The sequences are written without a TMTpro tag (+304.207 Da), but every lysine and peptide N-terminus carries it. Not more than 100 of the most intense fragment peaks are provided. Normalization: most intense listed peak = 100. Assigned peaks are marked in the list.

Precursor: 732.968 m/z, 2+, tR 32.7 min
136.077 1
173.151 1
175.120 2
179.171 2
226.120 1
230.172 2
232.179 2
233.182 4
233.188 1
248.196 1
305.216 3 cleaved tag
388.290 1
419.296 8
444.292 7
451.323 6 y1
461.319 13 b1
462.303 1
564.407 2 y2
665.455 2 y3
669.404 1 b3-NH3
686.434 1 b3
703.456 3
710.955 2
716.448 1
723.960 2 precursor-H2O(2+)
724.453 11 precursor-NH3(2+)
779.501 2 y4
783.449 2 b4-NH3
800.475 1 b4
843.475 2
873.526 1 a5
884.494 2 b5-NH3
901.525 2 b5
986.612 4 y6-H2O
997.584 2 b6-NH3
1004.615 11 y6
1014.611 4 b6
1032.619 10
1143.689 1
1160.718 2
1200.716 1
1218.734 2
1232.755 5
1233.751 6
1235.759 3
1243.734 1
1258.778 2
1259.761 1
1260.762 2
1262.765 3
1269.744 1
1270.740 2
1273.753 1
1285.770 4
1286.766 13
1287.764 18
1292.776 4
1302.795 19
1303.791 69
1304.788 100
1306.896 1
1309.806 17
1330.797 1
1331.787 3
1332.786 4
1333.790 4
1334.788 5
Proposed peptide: RPQNTLK (confidence 99%)
Modifications: only the fixed ones | Elemental formula: C52[13C]14H115N15[15N]4O17 | Calculated monoisotopic mass: 1463.9069 Da | Share of listed intensity explained: 17% | Backbone bonds with an ion: 5 of 6 | Source protein: Diacylglycerol kinase zeta (Dgkz, Q80UP3) | Protein positions: 251-257 | Observed mass: 1463.921 Da

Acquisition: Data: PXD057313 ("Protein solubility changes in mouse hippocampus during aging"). The sample was sourced from Mus musculus. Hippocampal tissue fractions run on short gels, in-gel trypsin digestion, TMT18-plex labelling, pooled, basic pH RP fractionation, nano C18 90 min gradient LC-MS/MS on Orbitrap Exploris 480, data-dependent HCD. Conditions of this sample: run type: fraction series; material: hippocampus; fraction: 1. Cleavage enzyme: trypsin. MS2 spectra: HCD, acquired on Orbitrap Exploris 480.